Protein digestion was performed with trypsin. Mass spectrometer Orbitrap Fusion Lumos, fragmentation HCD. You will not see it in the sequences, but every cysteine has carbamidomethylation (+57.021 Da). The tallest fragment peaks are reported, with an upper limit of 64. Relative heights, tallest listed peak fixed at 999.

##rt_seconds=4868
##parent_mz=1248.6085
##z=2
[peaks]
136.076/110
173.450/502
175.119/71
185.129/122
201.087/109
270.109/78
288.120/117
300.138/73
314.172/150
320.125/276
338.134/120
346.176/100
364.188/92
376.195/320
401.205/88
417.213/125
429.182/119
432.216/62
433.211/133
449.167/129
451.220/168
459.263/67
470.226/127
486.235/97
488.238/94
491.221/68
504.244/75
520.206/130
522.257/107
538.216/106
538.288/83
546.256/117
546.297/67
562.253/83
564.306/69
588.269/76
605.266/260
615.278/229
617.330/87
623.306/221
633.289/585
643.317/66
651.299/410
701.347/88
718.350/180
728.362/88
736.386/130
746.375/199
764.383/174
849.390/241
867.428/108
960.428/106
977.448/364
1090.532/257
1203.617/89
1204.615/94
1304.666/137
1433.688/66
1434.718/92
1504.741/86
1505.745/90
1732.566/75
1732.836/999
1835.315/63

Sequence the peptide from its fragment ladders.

Charge 2+ and m/z 1248.6085 put the neutral mass of the precursor at 2495.202 Da.

y ladder as read from the C-terminus, with water plus a proton (19.018) as the base:
y1 175.119: +156.101 = R
y3 376.195: +201.076 = a gap (could be N + S, in either order)
y4 491.221: +115.026 = D
y5 605.266: +114.045 = N
y6 718.350: +113.084 = L/I
y7 849.390: +131.040 = M
y8 977.448: +128.058 = Q
y9 1090.532: +113.084 = L/I
y10 1203.617: +113.085 = L/I
y11 1304.666: +101.049 = T
y13 1504.741: +200.075 = a gap (could be A + E, in either order)
y15 1732.836: +228.095 = a gap (could be D + L/I, or E + V, or M + P, or N + N, in either order)
Difference between MH+ and the last y ion: 763.37 = a stretch of undetermined residues

The b ions, taken from the N-terminus, build up from a proton (1.007):
b2 185.129: +184.122 = a gap (could be A + L/I, in either order)
b3 314.172: +129.043 = E
b4 401.205: +87.033 = S
b5 488.238: +87.033 = S
b6 651.299: +163.061 = Y
b7 764.383: +113.084 = L/I

These singly charged ions give only part of the sequence: (184.122 Da)ESSYL(228.095 Da)(200.075 Da)TLLQMLND(201.076 Da)R. Any L could be I.

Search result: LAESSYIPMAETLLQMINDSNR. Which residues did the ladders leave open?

184.122 = LA (calculated 184.121)
228.095 = PM (calculated 228.093)
200.075 = AE (calculated 200.080)
201.076 = SN (calculated 201.075)
Whole peptide: calculated 2495.204 Da, measured 2495.202.

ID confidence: near certain, 99%
Ions assigned:
Y immonium: 136.076
y_1+: 175.119
b_2+: 185.129
internal-AE: 201.087
internal-AES-H2O: 270.109
internal-AES: 288.120
internal-PMA: 300.138
b_3+: 314.172
internal-SSY-H2O: 320.125
internal-SSY: 338.134
internal-SYI-H2O: 346.176
internal-SYI: 364.188
y_3+: 376.195
b_4+: 401.205
internal-PMAE: 429.182
internal-SSYI: 451.220
b_5-H2O+: 470.226
b_5+: 488.238
y_4+: 491.221
y_5+: 605.266
a_6+: 623.306
b_6-H2O+: 633.289
internal-PMAETL: 643.317
b_6+: 651.299
y_6+: 718.350
a_7+: 736.386
b_7-H2O+: 746.375
b_7+: 764.383
y_7+: 849.390
y_8-NH3+: 960.428
y_8+: 977.448
y_9+: 1090.532
y_10+: 1203.617
y_10+ 13C: 1204.615
y_11+: 1304.666
y_13+: 1504.741
y_13+ 13C: 1505.745
y_15+: 1732.836